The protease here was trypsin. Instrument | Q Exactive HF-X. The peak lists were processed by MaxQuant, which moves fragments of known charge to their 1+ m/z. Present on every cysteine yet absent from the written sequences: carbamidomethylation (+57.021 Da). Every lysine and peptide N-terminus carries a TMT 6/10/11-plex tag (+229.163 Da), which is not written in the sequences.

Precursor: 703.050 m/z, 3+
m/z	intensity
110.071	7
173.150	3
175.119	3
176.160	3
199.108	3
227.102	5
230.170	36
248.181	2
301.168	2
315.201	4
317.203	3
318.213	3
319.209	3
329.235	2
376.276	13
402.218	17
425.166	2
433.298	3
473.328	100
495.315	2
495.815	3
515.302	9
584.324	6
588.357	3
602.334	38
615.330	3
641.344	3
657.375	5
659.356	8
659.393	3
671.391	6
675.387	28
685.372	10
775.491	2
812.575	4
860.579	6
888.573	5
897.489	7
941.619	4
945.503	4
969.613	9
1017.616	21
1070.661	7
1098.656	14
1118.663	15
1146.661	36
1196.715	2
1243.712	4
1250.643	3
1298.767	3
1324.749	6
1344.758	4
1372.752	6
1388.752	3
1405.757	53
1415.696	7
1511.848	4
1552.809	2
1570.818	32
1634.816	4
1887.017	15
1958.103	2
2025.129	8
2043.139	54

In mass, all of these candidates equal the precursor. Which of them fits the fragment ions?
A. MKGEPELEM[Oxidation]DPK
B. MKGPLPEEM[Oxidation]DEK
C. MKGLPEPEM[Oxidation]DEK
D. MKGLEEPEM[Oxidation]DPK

The answer is D. Matched fragment ions of the b and y series: 7 for A, 2 for B, 3 for C and 10 for D.

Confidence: near certain, 99%
Marked peaks: 230.170 = whole tag, 376.276 = y1, 473.328 = y2, 588.357 = y3, 671.391 = y4-64, 775.491 = b3, 860.579 = a4, 888.573 = b4, 897.489 = y6-64, 1017.616 = b5, 1118.663 = a6, 1146.661 = b6, 1243.712 = b7, 1344.758 = a8, 1372.752 = b8, 1570.818 = b10-64, 1634.816 = b10